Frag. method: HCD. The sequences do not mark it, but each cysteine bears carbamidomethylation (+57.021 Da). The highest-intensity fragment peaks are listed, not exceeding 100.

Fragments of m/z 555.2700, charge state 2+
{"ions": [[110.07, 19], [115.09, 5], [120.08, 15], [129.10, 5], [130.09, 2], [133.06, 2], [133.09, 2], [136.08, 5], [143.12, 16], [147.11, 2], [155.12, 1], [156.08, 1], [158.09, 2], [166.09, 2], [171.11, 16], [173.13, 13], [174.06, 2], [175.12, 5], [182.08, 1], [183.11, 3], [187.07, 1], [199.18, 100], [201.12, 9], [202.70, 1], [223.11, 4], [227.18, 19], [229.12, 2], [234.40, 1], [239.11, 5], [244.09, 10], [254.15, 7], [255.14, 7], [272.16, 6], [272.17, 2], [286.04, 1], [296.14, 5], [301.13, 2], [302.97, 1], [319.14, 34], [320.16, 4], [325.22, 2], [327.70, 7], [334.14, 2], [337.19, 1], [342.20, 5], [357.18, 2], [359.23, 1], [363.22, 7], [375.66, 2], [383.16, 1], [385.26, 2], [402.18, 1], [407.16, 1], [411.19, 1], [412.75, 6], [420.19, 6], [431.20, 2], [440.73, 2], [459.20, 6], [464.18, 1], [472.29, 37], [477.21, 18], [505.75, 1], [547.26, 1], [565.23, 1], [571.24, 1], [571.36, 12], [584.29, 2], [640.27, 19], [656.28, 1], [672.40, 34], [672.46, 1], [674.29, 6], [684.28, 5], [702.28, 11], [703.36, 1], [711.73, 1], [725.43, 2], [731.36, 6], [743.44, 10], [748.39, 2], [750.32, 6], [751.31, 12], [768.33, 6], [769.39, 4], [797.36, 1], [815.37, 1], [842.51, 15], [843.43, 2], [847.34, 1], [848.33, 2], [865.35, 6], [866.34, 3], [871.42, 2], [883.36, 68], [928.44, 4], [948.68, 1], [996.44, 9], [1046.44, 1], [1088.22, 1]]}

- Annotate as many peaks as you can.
  182.08 (y1 +Y), 319.14 (y2 +H), 420.19 (y3 +T), 477.21 (y4 +G), 640.27 (y5 +Y), 768.33 (y6 +Q), 883.36 (y7 +D), 996.44 (y8 +I), 227.18 (b2 +LI), 342.20 (b3 +D), 301.13 (y2-H2O), 402.18 (y3-H2O), 459.20 (y4-H2O), 750.32 (y6-H2O), 751.31 (y6-NH3), 375.66 (y6-H2O^2), 865.35 (y7-H2O), 199.18 (a2), 201.12 (int ID-CO), 229.12 (int ID), 239.11 (int TH), 244.09 (int DQ), 296.14 (int GTH), 357.18 (int IDQ), 407.16 (int DQY), 110.07 (imm(H)), 136.08 (imm(Y))

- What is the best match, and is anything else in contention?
  LIDQYGTHY, very likely

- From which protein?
  Complement component C7 (C7, P10643), residues 295 to 303.

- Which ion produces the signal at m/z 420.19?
  m/z 420.19 is identified as y3, representing the last 3 residues (THY), charge 1+.

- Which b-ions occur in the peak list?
  b2 and b3.